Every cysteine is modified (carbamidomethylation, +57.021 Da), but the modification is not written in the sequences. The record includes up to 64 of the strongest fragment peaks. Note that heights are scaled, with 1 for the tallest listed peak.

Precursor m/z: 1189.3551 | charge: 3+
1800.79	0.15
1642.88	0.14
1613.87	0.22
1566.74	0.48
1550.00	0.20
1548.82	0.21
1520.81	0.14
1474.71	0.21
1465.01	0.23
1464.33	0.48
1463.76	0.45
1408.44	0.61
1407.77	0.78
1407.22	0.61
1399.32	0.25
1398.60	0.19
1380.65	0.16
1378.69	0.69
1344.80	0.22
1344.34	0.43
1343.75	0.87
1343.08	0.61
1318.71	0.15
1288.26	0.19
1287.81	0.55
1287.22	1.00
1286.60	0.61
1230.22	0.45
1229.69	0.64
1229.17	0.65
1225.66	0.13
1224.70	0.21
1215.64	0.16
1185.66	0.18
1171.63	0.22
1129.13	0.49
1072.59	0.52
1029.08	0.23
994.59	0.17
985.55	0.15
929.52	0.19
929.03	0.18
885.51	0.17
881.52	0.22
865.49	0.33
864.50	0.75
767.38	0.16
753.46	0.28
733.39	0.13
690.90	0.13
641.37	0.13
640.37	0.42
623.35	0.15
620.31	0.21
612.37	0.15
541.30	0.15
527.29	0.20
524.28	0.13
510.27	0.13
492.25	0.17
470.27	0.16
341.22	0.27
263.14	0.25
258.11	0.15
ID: VLQEGLLQLDSILSSLEPLHRPIESPGGSVLLR
Est. probability: 99%
Modified residues: none
Calculated mass: 3564.9879 Da
Mass error: +15.6 ppm
Bond coverage: 17 of 32
Protein's organism: Homo sapiens
Observed mass: 3565.043 Da
Order taken from the database: V1-Q3, D10-S11, P18-H20, P22-E24, S25-R33
Peak assignments:
* 341.22 = b3
* 470.27 = b4
* 527.29 = b5
* 612.37 = a6
* 623.35 = b6-NH3
* 640.37 = b6
* 690.90 = y13++
* 753.46 = b7
* 864.50 = y16++
* 881.52 = b8
* 885.51 = y9
* 929.03 = y17++
* 985.55 = y18++
* 994.59 = b9
* 1029.08 = y19++
* 1072.59 = y20++
* 1129.13 = y21++
* 1185.66 = y22++
* 1224.70 = y12

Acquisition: The sample derives from Homo sapiens. Conditions of this sample: strain: HK-2; material: cells. Proteolysis: trypsin. Precursors were fragmented using HCD; instrument: Q Exactive.